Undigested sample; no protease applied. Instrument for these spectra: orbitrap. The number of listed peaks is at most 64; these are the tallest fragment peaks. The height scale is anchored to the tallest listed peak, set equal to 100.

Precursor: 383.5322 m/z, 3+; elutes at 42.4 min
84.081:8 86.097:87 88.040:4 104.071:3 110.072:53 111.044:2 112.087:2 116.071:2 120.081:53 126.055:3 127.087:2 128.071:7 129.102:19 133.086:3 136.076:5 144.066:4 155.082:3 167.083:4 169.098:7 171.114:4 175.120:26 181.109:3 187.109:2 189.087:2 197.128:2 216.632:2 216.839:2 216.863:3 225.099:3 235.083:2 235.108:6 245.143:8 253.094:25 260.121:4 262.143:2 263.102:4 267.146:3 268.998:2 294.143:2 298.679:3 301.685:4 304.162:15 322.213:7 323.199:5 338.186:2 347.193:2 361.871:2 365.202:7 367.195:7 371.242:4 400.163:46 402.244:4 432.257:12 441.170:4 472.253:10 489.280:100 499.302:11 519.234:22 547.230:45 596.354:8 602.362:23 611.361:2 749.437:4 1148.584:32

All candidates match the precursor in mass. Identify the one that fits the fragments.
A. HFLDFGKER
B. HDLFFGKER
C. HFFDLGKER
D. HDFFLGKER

D fits best. The counts of b and y ions that match are 6 for A, 7 for B, 9 for C and 12 for D.

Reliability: 0.99
Fragment assignments:
  84.081 immonium K-NH3
  86.097 immonium L/I
  88.040 immonium D
  110.072 immonium H
  112.087 immonium R-NH3
  120.081 immonium F
  171.114 int(LG)
  175.120 y1
  216.632 y3^2+
  225.099 a2
  235.083 b2-H2O
  235.108 int(DF-CO)
  245.143 y4^2+
  253.094 b2
  263.102 int(DF)
  301.685 y5^2+
  304.162 y2
  400.163 b3
  432.257 y3
  472.253 y4-NH3
  489.280 y4
  519.234 a4
  547.230 b4
  602.362 y5
  749.437 y6
  1148.584 precursor
Likely also present: DTSHIPPLNR, charge 3, m/z 383.87; its peaks: y3 402.244, b4 441.170, y4 499.302, y5 596.354